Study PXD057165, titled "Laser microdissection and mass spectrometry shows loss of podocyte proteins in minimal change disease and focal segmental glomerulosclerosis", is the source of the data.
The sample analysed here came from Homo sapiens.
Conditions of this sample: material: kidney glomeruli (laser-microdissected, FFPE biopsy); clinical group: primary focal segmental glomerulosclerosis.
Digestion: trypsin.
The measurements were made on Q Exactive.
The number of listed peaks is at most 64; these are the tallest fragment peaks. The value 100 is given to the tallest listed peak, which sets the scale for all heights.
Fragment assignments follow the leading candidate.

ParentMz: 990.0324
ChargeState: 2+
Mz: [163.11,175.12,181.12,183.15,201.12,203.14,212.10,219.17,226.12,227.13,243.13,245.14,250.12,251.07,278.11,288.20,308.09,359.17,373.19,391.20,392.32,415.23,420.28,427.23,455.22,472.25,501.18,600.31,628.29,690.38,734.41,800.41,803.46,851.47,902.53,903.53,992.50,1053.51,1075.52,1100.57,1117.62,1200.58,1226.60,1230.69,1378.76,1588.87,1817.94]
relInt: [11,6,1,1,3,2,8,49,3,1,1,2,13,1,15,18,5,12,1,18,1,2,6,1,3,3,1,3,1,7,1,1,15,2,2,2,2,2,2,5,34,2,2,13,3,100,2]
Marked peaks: y(14) at 1588.87, y(10) at 1117.62, b(3) at 391.20, y(2) at 288.20, b(2) at 278.11, y(7) at 803.46, a(2) at 250.12, y(11) at 1230.69, int. PNF at 359.17, int. PN at 212.10, y(6) at 690.38, y(1) at 175.12, y(10)-17 at 1100.57, int. LPNF at 472.25, int. PNFIQ at 600.31, int. LS at 201.12, y(15)^2 at 851.47, y(8) at 902.53, b(3)-18 at 373.19
Proposed sequence: NYLPNFIQSVLSSIDLR
Confidence: 0.99
Other possibilities: none
Chemical formula: C90H143N23O27
Calculated mass: 1978.0524 Da
Error: -1.1 ppm
Matched intensity: 71%
Backbone bonds with an ion: 9 of 16
From protein: Phosphoglucomutase-like protein 5 (PGM5, Q15124)
Protein positions: 39-55
Neutral mass: 1978.050 Da